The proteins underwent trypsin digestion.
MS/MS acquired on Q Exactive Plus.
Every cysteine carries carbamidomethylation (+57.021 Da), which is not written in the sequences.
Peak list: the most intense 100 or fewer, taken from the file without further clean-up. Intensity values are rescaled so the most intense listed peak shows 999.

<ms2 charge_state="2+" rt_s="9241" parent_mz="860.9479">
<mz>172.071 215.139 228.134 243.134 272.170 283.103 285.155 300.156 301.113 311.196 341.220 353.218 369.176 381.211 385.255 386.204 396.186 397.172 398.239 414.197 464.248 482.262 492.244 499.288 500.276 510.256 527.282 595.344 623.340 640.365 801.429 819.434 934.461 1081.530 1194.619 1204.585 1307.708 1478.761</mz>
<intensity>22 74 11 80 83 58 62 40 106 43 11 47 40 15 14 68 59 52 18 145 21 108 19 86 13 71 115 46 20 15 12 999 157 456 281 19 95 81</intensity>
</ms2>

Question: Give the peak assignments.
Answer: internal GN (172.071), a2 (215.139), internal NL (228.134), b2 (243.134), y2 (272.170), internal EGN-H2O (283.103), internal GNL (285.155), b3 (300.156), internal EGN (301.113), internal NLI (341.220), y3 (385.255), a4 (386.204), b4-H2O (396.186), b4-NH3 (397.172), internal GNLI (398.239), b4 (414.197), a5 (499.288), b5-NH3 (510.256), b5 (527.282), b6-NH3 (623.340), b6 (640.365), y7-H2O (801.429), y7 (819.434), y8 (934.461), y9 (1081.530), y10 (1194.619), y11 (1307.708), y13 (1478.761)

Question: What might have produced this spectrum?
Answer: IEGNLIFDPSSYLPR
ID confidence: confident

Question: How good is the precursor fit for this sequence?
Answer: Error -1.1 ppm vs. calculated m/z 860.9489.